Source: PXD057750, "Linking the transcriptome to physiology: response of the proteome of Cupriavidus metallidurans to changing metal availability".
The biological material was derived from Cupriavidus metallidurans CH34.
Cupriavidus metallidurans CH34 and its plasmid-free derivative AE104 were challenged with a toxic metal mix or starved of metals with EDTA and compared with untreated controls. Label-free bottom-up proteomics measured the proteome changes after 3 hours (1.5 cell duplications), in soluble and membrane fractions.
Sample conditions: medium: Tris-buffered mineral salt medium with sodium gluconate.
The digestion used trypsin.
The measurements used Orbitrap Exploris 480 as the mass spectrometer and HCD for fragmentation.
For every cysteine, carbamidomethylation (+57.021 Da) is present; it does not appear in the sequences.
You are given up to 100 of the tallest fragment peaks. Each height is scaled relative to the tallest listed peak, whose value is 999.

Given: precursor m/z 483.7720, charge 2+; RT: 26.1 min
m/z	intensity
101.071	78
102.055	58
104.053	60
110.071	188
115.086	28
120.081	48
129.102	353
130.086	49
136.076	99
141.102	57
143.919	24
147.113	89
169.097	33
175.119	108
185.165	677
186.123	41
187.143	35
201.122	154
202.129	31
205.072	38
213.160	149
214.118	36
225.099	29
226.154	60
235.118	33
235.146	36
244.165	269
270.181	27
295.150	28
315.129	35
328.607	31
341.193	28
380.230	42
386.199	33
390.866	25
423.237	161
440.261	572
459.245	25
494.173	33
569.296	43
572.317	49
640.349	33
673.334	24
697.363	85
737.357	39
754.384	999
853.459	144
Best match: IVGGAEPPAR (firm, 99%)
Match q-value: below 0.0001 | Protein: Ribosomal RNA small subunit methyltransferase A (rsmA, Q1LRA1) | Species: Cupriavidus metallidurans | Precursor neutral mass: 965.529 Da | Stretches of unproven order: G4-E6, P7-A9
Fragment matches:
ion	m/z
y8	754.38
a2	185.17
y4	440.26
y4-NH3	423.24
b2	213.16
y9	853.46
y1	175.12
y7	697.36
immonium E	102.06
internal PA-CO	141.10
b5-H2O	380.23
y8-NH3	737.36
internal VGG	214.12
internal GGAE	315.13
internal PA	169.10
b3	270.18